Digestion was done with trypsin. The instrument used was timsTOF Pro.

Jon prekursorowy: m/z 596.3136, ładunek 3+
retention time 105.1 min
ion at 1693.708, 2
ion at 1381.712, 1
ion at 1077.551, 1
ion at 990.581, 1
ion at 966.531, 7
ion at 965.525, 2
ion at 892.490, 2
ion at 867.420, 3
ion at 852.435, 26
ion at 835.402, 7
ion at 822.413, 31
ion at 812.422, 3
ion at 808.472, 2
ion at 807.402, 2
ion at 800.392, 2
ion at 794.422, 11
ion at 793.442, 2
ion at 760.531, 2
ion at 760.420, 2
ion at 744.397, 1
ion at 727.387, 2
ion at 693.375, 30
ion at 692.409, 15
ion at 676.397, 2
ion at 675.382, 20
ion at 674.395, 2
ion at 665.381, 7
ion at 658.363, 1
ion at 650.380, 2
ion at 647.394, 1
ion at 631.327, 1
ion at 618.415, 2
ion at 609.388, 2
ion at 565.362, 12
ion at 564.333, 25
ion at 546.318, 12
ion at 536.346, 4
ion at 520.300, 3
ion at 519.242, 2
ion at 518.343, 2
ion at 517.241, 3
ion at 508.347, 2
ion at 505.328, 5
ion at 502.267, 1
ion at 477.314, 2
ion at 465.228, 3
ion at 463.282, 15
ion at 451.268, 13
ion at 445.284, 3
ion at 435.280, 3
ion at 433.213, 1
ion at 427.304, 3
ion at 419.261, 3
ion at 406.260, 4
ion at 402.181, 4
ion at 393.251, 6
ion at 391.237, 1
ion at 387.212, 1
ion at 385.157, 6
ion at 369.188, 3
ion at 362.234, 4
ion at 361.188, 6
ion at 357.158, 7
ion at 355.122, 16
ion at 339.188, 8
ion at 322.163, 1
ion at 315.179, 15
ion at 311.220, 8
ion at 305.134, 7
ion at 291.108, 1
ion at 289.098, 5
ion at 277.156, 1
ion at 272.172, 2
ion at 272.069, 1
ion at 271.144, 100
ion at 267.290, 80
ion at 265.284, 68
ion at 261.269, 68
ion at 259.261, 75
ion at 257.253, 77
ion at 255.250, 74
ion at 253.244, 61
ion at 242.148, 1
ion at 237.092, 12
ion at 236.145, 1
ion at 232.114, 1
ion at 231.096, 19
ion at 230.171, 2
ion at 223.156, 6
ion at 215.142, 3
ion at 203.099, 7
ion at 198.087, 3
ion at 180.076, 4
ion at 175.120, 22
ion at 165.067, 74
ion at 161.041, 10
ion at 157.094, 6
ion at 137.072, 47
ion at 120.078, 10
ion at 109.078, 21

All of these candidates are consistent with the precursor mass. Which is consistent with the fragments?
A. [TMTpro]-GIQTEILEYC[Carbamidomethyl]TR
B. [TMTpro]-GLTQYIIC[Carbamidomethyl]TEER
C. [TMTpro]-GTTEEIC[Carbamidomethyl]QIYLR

C ([TMTpro]-GTTEEIC[Carbamidomethyl]QIYLR). Matched b and y ions per candidate: 2 for A, 2 for B and 10 for C.

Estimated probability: 0.99
Peak assignments:
y1 175.12
y3 451.27
y5 692.41
y6 852.44
y7 965.53
b1 362.23
b2 463.28
b3 564.33
b4 693.38
b5 822.41
y5-NH3 675.38
y6-NH3 835.40
y8-NH3 1077.55
b3-H2O 546.32
a2 435.28
a3 536.35
a4 665.38
a5 794.42